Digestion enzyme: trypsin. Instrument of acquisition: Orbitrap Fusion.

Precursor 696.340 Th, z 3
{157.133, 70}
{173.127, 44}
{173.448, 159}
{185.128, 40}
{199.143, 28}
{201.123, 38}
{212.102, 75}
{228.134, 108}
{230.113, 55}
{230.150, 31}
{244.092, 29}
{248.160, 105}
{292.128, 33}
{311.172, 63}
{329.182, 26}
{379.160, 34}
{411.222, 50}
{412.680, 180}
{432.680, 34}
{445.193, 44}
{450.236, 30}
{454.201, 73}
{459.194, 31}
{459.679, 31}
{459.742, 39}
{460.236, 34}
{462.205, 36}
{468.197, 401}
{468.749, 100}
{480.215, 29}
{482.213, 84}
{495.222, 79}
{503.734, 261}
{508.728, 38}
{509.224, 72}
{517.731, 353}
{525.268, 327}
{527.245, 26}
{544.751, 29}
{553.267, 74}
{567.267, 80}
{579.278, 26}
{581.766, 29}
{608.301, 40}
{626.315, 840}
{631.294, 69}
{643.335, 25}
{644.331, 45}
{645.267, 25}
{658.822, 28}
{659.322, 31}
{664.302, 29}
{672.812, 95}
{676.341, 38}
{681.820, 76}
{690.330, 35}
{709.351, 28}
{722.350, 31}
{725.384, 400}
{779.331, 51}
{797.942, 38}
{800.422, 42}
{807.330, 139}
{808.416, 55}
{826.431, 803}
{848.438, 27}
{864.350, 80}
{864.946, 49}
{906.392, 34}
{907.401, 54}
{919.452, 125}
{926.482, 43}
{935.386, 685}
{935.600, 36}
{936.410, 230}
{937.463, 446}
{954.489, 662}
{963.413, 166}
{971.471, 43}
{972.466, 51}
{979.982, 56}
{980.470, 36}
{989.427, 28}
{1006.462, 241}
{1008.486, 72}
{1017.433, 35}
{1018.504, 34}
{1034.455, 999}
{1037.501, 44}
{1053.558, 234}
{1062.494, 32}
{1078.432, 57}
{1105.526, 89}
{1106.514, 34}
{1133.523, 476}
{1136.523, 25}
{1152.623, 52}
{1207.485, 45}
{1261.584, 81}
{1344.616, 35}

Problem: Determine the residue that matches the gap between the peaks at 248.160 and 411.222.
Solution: Delta = 163.062; match: tyrosine (Y) (residue mass 163.063).

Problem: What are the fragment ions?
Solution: y2 +TK (248.160) | y3 +Y (411.222) | y5 +GG (525.268) | y6 +T (626.315) | y7 +V (725.384) | y8 +T (826.431) | y9 +Q (954.489) | y10 +V (1053.558) | y11 +V (1152.623) | y14(2+) +RYQ (800.422) | y15(2+) +E (864.946) | y17(2+) +S(fo)D (979.982) | y18(2+) +G (1008.486) | b3 +AGS(fo) (244.092) | b7 (807.330) | b8 +Q (935.386) | b8(2+) (468.197) | b9 +V (1034.455) | b9(2+) (517.731) | b10 +V (1133.523) | b10(2+) (567.267) | b11 +Q (1261.584) | b11(2+) (631.294) | b12(2+) +T (681.820) | y2-H2O (230.150) | y4-H2O (450.236) | y6-H2O (608.301) | y8-H2O (808.416) | y9-NH3 (937.463) | y17-NH3(2+) (971.471) | b8-H2O(2+) (459.194) | b8-NH3(2+) (459.679) | b9-NH3 (1017.433) | b9-H2O(2+) (508.728) | b12-H2O (1344.616) | b12-H2O(2+) (672.812) | b13-H2O(2+) (722.350) | a7 (779.331) | a9 (1006.462) | a10 (1105.526) | parent-H2O(3+) (690.330) | internal TV-CO (173.127) | internal VV (199.143) | internal TV (201.123) | internal QT-H2O (212.102) | internal QV (228.134) | internal QT (230.113) | internal YQ (292.128) | internal VQT-H2O (311.172) | internal VQT (329.182) | internal TGGY (379.160)

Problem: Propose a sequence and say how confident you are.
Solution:
1. AGS(fo)DERYQVVQTVTGGYTK 0.90